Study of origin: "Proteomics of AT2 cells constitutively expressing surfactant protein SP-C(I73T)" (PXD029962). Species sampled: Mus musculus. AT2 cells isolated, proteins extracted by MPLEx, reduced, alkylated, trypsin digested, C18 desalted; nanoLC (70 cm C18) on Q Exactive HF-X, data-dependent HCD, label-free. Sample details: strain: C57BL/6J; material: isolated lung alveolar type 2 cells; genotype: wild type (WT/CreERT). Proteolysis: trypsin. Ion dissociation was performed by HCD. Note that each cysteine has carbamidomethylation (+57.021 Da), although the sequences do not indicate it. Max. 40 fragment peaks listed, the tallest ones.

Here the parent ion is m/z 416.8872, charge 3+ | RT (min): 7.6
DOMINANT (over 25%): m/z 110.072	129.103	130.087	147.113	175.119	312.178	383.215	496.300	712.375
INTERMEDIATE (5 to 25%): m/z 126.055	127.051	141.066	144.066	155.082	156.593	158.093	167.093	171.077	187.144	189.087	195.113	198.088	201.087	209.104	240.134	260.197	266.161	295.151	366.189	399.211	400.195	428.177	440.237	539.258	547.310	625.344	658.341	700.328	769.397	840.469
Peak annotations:
| m/z | ion |
|---|---|
| 147.113 | y_1+ |
| 260.197 | y_2+ |
| 547.310 | y_5+ |
| 129.103 | y_1-H2O+ |
| 130.087 | y_1-NH3+ |
| 658.341 | y_6-NH3+ |
| 198.088 | b_2-H2O+ |
| 428.177 | b_4-H2O+ |
Proposed peptides: {"QSTEKQEGTLK": "fairly high"}
Chemical formula: C51H89N15O21 | Calculated mass: 1247.6357 Da | Mass error: +3.2 ppm | Protein: A-kinase anchor protein 12 (Akap12, Q9WTQ5) | Position in protein: 220-230 | Species: Mus musculus | Order not fixed by the main ion series: Q1-Q6, E7-T9